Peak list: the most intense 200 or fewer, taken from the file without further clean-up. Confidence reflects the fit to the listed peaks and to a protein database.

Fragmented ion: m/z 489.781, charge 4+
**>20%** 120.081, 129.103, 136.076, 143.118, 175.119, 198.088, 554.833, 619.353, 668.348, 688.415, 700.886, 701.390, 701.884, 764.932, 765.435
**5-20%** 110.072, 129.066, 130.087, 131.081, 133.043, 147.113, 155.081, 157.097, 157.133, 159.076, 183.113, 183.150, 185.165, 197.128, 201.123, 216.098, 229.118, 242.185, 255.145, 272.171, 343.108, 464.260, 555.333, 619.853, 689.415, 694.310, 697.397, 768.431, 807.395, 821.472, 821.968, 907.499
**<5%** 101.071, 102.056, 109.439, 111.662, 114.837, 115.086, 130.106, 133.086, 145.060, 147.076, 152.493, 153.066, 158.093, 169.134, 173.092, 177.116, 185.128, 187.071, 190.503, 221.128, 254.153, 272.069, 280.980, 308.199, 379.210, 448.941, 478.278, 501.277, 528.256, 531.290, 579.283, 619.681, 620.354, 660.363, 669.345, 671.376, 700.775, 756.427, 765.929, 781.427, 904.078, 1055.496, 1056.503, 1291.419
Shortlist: {"VGSALKYEALRAPVTQPR": "99%"}
PTMs: none; Matched intensity: 66%; Species: Homo sapiens; Neutral mass: 1955.095 Da
Annotated peaks: 101.071 [imm Q]; 102.056 [imm E]; 129.103 [a2]; 130.106 [a2 isotope]; 131.081 [int. SA-CO]; 136.076 [imm Y]; 145.060 [int. GS]; 157.097 [b2]; 157.133 [int. AL-CO]; 158.093 [y1-NH3]; 159.076 [int. SA]; 169.134 [int. PV-CO]; 175.119 [y1]; 183.113 [int. VT-H2O]; 185.128 [int. AL]; 197.128 [int. PV]; 198.088 [int. GSA-H2O]; 201.123 [int. VT]; 216.098 [int. GSA]; 242.185 [int. LK]; 255.145 [y2-NH3]; 272.171 [y2]; 501.277 [y4]; 554.833 [y10++]; 555.333 [y10++ isotope]; 619.353 [y11++]; 619.853 [y11++ isotope]; 620.354 [y11++ 2nd isotope]; 697.397 [y6]; 700.886 [y12++]; 701.390 [y12++ isotope]; 756.427 [y13-NH3++]; 764.932 [y13++]; 765.435 [y13++ isotope]; 768.431 [y7]; 821.472 [y14++]; 821.968 [y14++ isotope]; 907.499 [y8-NH3]

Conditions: Sample organism: Homo sapiens. Recorded for this sample: material: peripheral blood mononuclear cells; treatment: inflammatory stimulation; extract: cytoplasmic protein fraction; method: Q Exactive, shotgun LC-MS/MS. The proteins had been digested by trypsin. Ion dissociation was performed by HCD.